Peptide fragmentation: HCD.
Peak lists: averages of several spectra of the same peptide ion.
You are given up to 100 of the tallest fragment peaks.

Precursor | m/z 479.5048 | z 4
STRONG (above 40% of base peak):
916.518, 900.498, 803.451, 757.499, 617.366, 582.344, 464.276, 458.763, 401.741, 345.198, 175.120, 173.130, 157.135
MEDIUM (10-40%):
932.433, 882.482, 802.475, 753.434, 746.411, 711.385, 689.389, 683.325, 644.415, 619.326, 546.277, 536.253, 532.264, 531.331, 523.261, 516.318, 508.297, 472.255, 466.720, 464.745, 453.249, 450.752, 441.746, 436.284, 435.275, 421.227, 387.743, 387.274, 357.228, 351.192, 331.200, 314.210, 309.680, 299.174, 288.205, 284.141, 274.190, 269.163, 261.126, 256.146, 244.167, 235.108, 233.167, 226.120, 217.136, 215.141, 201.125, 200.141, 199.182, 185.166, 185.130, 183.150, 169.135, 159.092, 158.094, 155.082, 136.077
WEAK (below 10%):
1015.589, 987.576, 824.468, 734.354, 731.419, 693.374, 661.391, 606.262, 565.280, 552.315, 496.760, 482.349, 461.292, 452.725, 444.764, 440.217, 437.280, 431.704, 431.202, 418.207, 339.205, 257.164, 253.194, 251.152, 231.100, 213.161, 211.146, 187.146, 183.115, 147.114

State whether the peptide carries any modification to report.
Modifications to report: none.

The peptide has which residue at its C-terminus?
Arginine (R)

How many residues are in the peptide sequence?
16 residues.

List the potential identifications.
ALNIGHQHGYIEFFLR
Chance of being right: 99%

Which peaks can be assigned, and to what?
{"175.120": "y1", "157.135": "a2", "582.344": "y4", "435.275": "y3", "136.077": "Imm-Y", "288.205": "y2", "711.385": "y5", "464.745": "b9²⁺", "546.277": "b10²⁺", "185.130": "b2", "299.174": "b3", "158.094": "y1-NH3", "693.374": "y5-H2O", "824.468": "y6"}

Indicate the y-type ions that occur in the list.
y1, y2, y3, y4, y5 and y6.

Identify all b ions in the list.
b2, b3, b9 and b10.

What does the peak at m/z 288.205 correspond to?
m/z 288.205 is identified as y2, representing the last 2 residues (LR), charge 1+.